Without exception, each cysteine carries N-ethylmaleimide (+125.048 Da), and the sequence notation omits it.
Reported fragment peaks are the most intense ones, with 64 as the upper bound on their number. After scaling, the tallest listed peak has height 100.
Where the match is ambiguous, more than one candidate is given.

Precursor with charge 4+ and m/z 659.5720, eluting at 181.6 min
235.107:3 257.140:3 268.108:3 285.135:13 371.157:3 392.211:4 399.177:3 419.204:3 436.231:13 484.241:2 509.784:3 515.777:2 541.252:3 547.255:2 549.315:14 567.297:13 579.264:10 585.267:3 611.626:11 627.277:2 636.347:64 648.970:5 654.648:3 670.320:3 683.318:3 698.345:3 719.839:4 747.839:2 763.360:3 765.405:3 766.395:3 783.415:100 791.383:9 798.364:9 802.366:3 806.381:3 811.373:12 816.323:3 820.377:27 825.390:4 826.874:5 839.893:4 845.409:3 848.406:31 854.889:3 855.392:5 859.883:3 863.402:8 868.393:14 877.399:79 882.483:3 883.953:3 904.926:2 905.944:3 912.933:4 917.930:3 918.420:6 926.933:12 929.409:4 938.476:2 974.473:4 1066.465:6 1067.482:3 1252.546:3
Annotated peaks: {"436.231": "y3", "549.315": "y4", "636.347": "y5", "783.415": "y6", "392.211": "y6^2", "882.483": "y7", "905.944": "y15^2", "974.473": "y16^2", "845.409": "y21^3", "825.390": "b7", "938.476": "b8", "719.839": "b12^2", "763.360": "b13^2", "820.377": "b14^2", "547.255": "b14^3", "877.399": "b15^2", "585.267": "b15^3", "926.933": "b16^2", "419.204": "y3-17", "765.405": "y6-18", "766.395": "y6-17", "371.157": "b4-18", "484.241": "b5-18", "670.320": "b6-18", "811.373": "b14-18^2", "868.393": "b15-18^2", "917.930": "b16-18^2", "918.420": "b16-17^2", "235.107": "int(FS)"}
Candidates, best first:
- TGTELWHIDRNDSNNVFSINFR - 99%
Mods: none
Protein's organism: Drosophila melanogaster
Precursor neutral mass: 2634.259 Da
Order not fixed by the main ion series: G2-W6, D9-D12, N20-R22

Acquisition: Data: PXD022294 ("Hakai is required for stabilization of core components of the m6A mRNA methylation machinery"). The material is from Drosophila melanogaster. Digest: trypsin. Mass spectrometer: Q Exactive Plus. Fragmentation method: HCD.